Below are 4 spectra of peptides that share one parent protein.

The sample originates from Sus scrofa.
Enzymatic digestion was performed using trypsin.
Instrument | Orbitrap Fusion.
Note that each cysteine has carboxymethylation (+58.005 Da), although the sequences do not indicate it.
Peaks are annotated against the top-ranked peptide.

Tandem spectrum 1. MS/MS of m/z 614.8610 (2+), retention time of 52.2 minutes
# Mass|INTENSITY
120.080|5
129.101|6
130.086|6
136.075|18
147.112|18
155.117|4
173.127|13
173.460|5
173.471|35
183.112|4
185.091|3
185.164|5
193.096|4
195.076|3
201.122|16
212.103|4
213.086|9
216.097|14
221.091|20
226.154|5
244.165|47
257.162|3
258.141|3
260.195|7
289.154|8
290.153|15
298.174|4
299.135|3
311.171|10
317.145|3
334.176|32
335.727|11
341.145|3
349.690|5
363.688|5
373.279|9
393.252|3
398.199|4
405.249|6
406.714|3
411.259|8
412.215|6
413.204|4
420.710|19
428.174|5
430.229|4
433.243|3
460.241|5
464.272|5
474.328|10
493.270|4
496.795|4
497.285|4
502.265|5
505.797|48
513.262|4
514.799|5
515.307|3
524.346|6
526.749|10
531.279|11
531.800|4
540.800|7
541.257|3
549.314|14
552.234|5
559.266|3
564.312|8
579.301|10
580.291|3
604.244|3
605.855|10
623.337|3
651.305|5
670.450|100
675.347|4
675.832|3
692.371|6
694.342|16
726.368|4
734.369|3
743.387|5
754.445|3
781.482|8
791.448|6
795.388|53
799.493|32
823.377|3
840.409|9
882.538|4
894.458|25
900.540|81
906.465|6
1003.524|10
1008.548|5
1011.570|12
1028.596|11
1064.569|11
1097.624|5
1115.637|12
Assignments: 147.112 = y1 +K, 260.195 = y2 +I, 373.279 = y3 +L, 474.328 = y4 +T, 670.450 = y6 +PV, 335.727 = y6++, 799.493 = y7 +E, 900.540 = y8 +T, 1028.596 = y9 +Q, 514.799 = y9++, 1115.637 = y10 +S, 201.122 = b2 +LS, 430.229 = b4 +QT, 559.266 = b5 +E, 129.101 = y1-H2O, 130.086 = y1-NH3, 781.482 = y7-H2O, 882.538 = y8-H2O, 1011.570 = y9-NH3, 505.797 = y9-H2O++, 1097.624 = y10-H2O, 549.314 = y10-H2O++, 183.112 = b2-H2O, 311.171 = b3-H2O, 412.215 = b4-H2O, 413.204 = b4-NH3, 541.257 = b5-H2O, 173.127 = a2, 531.279 = a5, 605.855 = precursor-H2O++, 216.097 = int(SQ), 298.174 = int(PVT), 299.135 = int(SQT-H2O), 317.145 = int(SQT), 411.259 = int(PVTL), 524.346 = int(PVTLI)
Proposed peptide: LSQTEPVTLIK
Conf.: almost certain
Probably co-isolated: RLGHDFNPDVQAAFQK [z=3] - 464.272 = b4, 564.312 = y5, 579.301 = b5, 692.371 = y6, 726.368 = b6, 840.409 = b7, 906.465 = y8

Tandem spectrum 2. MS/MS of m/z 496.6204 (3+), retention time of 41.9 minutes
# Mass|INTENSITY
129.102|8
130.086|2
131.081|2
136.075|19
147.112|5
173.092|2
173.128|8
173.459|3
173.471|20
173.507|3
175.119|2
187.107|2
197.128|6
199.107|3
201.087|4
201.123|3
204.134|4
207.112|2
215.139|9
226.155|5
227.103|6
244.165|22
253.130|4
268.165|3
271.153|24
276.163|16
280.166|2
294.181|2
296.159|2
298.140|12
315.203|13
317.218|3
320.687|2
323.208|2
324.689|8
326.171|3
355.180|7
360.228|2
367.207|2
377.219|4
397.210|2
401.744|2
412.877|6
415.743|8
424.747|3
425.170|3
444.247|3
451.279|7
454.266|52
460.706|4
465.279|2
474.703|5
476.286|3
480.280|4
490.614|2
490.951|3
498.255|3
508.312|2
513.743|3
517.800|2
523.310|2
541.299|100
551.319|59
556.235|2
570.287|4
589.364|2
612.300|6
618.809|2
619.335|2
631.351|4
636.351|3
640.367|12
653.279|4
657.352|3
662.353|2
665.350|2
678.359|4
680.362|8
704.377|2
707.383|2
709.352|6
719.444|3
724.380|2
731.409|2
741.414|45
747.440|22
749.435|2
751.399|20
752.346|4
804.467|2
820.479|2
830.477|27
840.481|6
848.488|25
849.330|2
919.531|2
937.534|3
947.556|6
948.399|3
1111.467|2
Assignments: 147.112 = y1 +K, 244.165 = y2 +P, 315.203 = y3 +A, 444.247 = y4 +E, 541.299 = y5 +P, 271.153 = y5++, 640.367 = y6 +V, 320.687 = y6++, 741.414 = y7 +T, 840.481 = y8 +V, 937.534 = y9 +P, 517.800 = y10++ +P, 226.155 = b2 +KP, 454.266 = b4 +EV, 551.319 = b5 +P, 276.163 = b5++, 324.689 = b6++ +P, 747.440 = b7 +V, 848.488 = b8 +T, 424.747 = b8++, 947.556 = b9 +V, 129.102 = y1-H2O, 130.086 = y1-NH3, 919.531 = y9-H2O, 631.351 = b6-NH3, 830.477 = b8-H2O, 415.743 = b8-H2O++, 465.279 = b9-H2O++, 719.444 = a7, 490.614 = precursor-H2O+++, 173.092 = int(EA-CO), 173.128 = int(VT-CO), 197.128 = int(VP), 199.107 = int(PE-CO), 201.087 = int(EA), 201.123 = int(VT), 227.103 = int(PE), 294.181 = int(VPP), 298.140 = int(PEA), 326.171 = int(PEV), 397.210 = int(VPEA), 490.951 = precursor-H2O+++ 13C
Proposed peptide: KPEVPPVTVPEAPK
Conf.: almost certain
Probably co-isolated: EIAEAYLGK [z=2] - 204.134 = y2, 317.218 = y3, 480.280 = y4, 680.362 = y6, 751.399 = y7

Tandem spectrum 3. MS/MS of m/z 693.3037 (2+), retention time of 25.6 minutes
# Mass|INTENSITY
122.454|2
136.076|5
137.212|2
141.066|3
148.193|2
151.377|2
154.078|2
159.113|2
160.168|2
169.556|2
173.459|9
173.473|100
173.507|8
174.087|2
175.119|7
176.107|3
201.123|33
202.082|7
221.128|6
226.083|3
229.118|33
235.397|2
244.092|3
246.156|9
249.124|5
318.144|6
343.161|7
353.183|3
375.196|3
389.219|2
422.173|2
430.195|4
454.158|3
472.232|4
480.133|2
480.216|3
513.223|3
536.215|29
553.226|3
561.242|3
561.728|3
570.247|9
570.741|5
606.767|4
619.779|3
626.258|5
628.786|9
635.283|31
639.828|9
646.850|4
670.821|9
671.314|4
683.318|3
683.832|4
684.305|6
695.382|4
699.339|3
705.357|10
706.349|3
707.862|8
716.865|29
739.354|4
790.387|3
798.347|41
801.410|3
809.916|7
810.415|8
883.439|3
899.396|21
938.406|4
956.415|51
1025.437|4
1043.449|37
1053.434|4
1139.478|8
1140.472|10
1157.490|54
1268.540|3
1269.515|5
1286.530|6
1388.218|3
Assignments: 175.119 = y1 +R, 246.156 = y2 +A, 375.196 = y3 +E, 536.215 = y4 +C, 635.283 = y5 +V, 798.347 = y6 +Y, 899.396 = y7 +T, 956.415 = y8 +G, 1043.449 = y9 +S, 1157.490 = y10 +N, 1286.530 = y11 +E, 229.118 = b2 +VE, 343.161 = b3 +N, 430.195 = b4 +S, 938.406 = y8-H2O, 1025.437 = y9-H2O, 513.223 = y9-H2O++, 1139.478 = y10-H2O, 570.741 = y10-NH3++, 1268.540 = y11-H2O, 1269.515 = y11-NH3, 570.247 = b6-H2O, 201.123 = a2, 684.305 = precursor-H2O++, 174.087 = int(NS-CO), 202.082 = int(NS), 226.083 = int(EN-H2O), 244.092 = int(EN), 136.076 = imm. Y, 1140.472 = y10-H2O 13C
Proposed peptide: VENSGTYVCEAR
Conf.: almost certain

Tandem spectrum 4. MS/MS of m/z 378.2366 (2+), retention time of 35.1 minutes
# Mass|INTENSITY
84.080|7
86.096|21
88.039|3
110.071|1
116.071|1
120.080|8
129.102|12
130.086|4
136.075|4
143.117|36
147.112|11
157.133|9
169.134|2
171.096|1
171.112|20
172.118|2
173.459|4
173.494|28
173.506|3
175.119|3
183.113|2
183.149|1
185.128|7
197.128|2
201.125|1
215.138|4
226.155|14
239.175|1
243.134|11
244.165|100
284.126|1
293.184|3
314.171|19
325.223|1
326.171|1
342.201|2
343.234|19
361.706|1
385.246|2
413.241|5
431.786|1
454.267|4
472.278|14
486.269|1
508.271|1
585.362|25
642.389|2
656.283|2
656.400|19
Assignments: 147.112 = y1 +K, 244.165 = y2 +P, 343.234 = y3 +V, 472.278 = y4 +E, 585.362 = y5 +I, 293.184 = y5++, 656.400 = y6 +A, 171.112 = b2 +VA, 413.241 = b4 +IE, 129.102 = y1-H2O, 130.086 = y1-NH3, 226.155 = y2-H2O, 325.223 = y3-H2O, 454.267 = y4-H2O, 143.117 = a2, 385.246 = a4, 157.133 = int(AI-CO), 169.134 = int(VP-CO), 185.128 = int(AI), 197.128 = int(VP), 215.138 = int(IE-CO), 243.134 = int(IE), 314.171 = int(AIE), 326.171 = int(EVP), 342.201 = int(IEV), 84.080 = imm. K-NH3, 86.096 = imm. L/I, 172.118 = b2 13C
Proposed peptide: VAIEVPK
Conf.: almost certain

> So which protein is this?
Titin (A0A480SN35).